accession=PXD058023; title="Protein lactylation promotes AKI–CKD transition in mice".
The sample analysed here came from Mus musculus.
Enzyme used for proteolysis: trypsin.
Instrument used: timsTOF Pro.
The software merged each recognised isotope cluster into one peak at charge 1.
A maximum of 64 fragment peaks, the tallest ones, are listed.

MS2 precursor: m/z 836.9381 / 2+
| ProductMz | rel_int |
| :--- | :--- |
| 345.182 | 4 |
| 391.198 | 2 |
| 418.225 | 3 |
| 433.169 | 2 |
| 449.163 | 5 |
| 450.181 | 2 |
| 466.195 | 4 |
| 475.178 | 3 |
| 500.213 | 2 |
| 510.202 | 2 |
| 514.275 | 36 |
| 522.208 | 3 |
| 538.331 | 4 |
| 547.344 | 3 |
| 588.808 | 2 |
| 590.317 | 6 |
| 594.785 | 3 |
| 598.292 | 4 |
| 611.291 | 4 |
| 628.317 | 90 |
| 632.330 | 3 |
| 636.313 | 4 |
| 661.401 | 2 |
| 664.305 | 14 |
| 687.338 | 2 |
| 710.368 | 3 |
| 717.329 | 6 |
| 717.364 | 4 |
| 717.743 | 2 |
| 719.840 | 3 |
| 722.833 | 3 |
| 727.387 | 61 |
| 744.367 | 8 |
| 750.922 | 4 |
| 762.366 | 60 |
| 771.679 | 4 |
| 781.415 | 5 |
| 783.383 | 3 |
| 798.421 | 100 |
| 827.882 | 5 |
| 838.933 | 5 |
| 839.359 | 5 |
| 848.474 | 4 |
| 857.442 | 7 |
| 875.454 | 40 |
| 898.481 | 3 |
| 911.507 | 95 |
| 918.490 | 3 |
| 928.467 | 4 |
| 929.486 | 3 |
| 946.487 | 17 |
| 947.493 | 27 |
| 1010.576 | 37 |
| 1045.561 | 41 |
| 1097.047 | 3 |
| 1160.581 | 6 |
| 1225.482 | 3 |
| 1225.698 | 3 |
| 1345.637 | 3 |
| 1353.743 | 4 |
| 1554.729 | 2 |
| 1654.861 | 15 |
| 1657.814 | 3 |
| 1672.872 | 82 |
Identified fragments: {"514.275": "y4", "628.317": "y5", "727.387": "y6", "798.421": "y7", "911.507": "y8", "1010.576": "y9", "1353.743": "y11", "750.922": "y12(2+)", "449.163": "b4", "762.366": "b6", "875.454": "b7", "946.487": "b8", "1045.561": "b9", "611.291": "y5-NH3", "710.368": "y6-NH3", "391.198": "y7-NH3(2+)", "744.367": "b6-H2O", "857.442": "b7-H2O", "928.467": "b8-H2O", "918.490": "a8", "1672.872": "precursor", "590.317": "internal FEK(hib)V"}
Leading candidate: GDFEK(hib)VLAVNPQNR
Match confidence: highly likely, 90%
Mass error: +2.2 ppm
Matched intensity: 79%
Backbone bonds with an ion: 9 of 13
Source protein: Peptidyl-prolyl cis-trans isomerase FKBP5 (Fkbp5, Q64378)
Residues the ladder does not order: G1-D2, P11-R14